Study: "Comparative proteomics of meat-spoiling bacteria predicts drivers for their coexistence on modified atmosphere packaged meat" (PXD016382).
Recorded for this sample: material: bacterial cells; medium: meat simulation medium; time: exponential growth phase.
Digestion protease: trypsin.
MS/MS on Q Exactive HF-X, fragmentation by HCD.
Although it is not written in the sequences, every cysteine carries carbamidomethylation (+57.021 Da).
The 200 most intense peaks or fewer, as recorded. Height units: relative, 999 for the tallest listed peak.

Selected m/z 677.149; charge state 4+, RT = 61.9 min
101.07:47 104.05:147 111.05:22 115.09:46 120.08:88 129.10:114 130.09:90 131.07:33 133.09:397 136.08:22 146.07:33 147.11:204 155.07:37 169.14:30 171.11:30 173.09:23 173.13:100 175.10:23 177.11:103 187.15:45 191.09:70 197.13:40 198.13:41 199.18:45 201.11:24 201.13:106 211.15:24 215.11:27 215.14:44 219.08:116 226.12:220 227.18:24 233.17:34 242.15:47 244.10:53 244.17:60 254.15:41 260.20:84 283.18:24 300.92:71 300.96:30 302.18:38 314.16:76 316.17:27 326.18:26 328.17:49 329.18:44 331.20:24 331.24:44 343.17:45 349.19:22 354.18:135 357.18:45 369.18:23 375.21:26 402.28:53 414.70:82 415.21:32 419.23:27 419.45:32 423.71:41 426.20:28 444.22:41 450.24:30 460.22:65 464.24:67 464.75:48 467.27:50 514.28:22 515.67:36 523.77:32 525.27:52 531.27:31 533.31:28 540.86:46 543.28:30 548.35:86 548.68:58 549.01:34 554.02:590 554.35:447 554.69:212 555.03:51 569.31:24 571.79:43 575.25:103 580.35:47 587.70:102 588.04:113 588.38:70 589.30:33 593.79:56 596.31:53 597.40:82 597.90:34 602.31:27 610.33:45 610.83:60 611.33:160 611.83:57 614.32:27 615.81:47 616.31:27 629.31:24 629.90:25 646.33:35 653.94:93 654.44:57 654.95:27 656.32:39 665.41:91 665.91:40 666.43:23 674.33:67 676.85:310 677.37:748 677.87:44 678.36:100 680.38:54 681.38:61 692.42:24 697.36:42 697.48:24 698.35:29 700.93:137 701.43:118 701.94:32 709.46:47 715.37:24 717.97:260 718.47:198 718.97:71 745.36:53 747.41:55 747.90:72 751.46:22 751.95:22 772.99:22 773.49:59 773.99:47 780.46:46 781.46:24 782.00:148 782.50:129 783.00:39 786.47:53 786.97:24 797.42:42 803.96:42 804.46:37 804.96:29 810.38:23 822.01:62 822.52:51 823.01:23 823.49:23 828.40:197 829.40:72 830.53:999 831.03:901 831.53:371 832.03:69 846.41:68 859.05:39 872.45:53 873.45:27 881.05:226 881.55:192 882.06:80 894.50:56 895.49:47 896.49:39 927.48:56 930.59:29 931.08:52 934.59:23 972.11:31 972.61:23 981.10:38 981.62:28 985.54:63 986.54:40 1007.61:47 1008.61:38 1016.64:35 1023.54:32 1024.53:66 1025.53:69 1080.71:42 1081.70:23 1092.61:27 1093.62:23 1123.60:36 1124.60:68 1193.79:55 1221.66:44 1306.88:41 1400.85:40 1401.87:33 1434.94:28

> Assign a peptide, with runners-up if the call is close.
1) MSIQDVATVTPQQLINIRPVVAAIK, secure, 99%

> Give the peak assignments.
101.07 [imm Q], 104.05 [imm M], 129.10 [y1-H2O], 130.09 [y1-NH3], 147.11 [y1], 169.14 [int PV-CO], 171.11 [int VA], 173.09 [int AT], 173.13 [int SI-CO], 191.09 [a2], 197.13 [int PV], 198.13 [int PQ-CO], 199.18 [int LI-CO], 201.13 [int SI], 215.11 [int DV], 219.08 [b2], 226.12 [int PQ], 227.18 [int LI], 242.15 [int IQ], 244.10 [int QD], 260.20 [y2], 302.18 [int TVT], 314.16 [b3-H2O], 331.24 [y3], 343.17 [int QDV], 354.18 [int PQQ], 357.18 [int IQD], 402.28 [y4], 444.22 [int SIQD], 460.22 [b4], 467.27 [int PQQL], 540.86 [y10 2+], 554.02 [y15 3+], 554.35 [y15 3+ M+1], 554.69 [y15 3+ M+2], 555.03 [y15 3+ M+3], 575.25 [b5], 580.35 [int PQQLI], 587.70 [y16 3+], 588.04 [y16 3+ M+1], 597.40 [y11 2+], 597.90 [y11 2+ M+1], 646.33 [a6], 653.94 [y12 2+], 654.44 [y12 2+ M+1], 654.95 [y12 2+ M+2], 656.32 [b6-H2O], 674.33 [b6], 709.46 [y13-NH3 2+], 717.97 [y13 2+], 718.47 [y13 2+ M+1], 718.97 [y13 2+ M+2], 745.36 [b7], 773.49 [y14-NH3 2+], 773.99 [y14-NH3 2+ M+1], 782.00 [y14 2+], 782.50 [y14 2+ M+1], 783.00 [y14 2+ M+2], 822.01 [y15-NH3 2+], 822.52 [y15-NH3 2+ M+1], 828.40 [b8-H2O], 829.40 [b8-H2O M+1], 830.53 [y15 2+], 831.03 [y15 2+ M+1], 831.53 [y15 2+ M+2], 832.03 [y15 2+ M+3], 846.41 [b8], 881.05 [y16 2+], 881.55 [y16 2+ M+1], 882.06 [y16 2+ M+2], 927.48 [b9-H2O], 930.59 [y17 2+], 931.08 [y17 2+ M+1], 972.11 [y18-H2O 2+], 972.61 [y18-H2O 2+ M+1], 1016.64 [y19 2+], 1080.71 [y10], 1193.79 [y11], 1306.88 [y12], 1434.94 [y13]

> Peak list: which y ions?
y1, y2, y3, y4, y10, y11, y12, y13, y14, y15, y16, y17 and y19.